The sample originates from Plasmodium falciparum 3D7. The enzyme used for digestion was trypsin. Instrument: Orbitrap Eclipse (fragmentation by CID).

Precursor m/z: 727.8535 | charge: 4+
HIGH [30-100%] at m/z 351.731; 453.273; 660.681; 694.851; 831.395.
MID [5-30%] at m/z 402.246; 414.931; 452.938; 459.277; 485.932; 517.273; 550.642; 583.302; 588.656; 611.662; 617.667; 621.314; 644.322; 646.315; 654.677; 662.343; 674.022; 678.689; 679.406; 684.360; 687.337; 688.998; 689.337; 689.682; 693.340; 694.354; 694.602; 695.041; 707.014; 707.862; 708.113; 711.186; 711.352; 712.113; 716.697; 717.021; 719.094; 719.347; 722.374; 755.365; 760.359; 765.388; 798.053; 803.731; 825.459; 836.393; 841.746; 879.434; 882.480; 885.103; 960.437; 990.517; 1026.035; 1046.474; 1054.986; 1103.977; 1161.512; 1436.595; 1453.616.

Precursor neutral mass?
Neutral mass: 2907.385 Da; formula: (m/z − 1.00728) × 4.

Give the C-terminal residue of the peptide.
Arginine, i.e. R.

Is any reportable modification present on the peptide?
Yes, record a TMT 6/10/11-plex tag on the N-terminus, a TMT 6/10/11-plex tag on K1, a TMT 6/10/11-plex tag on K4 and phosphorylation on S5.

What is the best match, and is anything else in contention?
{"[+229.1629]-K[+229.1629]DNK[+229.1629]S[+79.9663]DYENSEANEDNIR": 0.99}

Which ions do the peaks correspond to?
402.246 → y3
517.273 → y4
646.315 → y5
760.359 → y6
831.395 → y7
960.437 → y8
1161.512 → y10
1453.616 → y12
1103.977 → y16^2
351.731 → b2^2
485.932 → b6^3
583.302 → b8^3
621.314 → b9^3
693.340 → b11^3
717.021 → b12^3
798.053 → b14^3
836.393 → b15^3
1436.595 → y12-NH3
1054.986 → y16-H3PO4^2
679.406 → b6-H3PO4^2
825.459 → b8-H3PO4^2
882.480 → b9-H3PO4^2
990.517 → b11-H3PO4^2
1026.035 → b12-H3PO4^2

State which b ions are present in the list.
b2, b6, b8, b9, b11, b12, b14 and b15.